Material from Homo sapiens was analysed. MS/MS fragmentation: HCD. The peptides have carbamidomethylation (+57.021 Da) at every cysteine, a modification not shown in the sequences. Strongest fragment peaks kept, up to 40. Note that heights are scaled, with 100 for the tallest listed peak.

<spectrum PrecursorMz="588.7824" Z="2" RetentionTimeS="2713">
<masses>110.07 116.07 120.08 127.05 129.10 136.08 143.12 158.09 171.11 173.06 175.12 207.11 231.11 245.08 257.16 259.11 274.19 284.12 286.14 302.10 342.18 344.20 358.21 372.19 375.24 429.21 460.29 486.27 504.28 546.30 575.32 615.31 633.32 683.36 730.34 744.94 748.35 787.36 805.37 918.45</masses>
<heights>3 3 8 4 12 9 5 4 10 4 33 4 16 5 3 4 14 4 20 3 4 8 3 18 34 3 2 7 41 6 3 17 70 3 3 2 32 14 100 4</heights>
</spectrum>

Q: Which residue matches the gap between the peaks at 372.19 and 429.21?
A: Observed 57.02, residue mass 57.02, matched to glycine (G).

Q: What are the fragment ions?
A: 175.12 = y1 +R | 274.19 = y2 +V | 375.24 = y3 +T | 504.28 = y4 +E | 633.32 = y5 +E | 748.35 = y6 +D | 805.37 = y7 +G | 918.45 = y8 +L | 372.19 = b3 +(pyro)-QFL | 429.21 = b4 +G | 158.09 = y1-NH3 | 257.16 = y2-NH3 | 358.21 = y3-NH3 | 486.27 = y4-H2O | 615.31 = y5-H2O | 730.34 = y6-H2O | 787.36 = y7-H2O | 231.11 = a2 | 344.20 = a3 | 143.12 = internal LG-CO | 171.11 = internal LG | 173.06 = internal GD | 245.08 = internal DE | 286.14 = internal LGD | 302.10 = internal GDE | 120.08 = immonium F

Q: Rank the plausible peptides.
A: (pyro)-QFLGDEETVR (99%)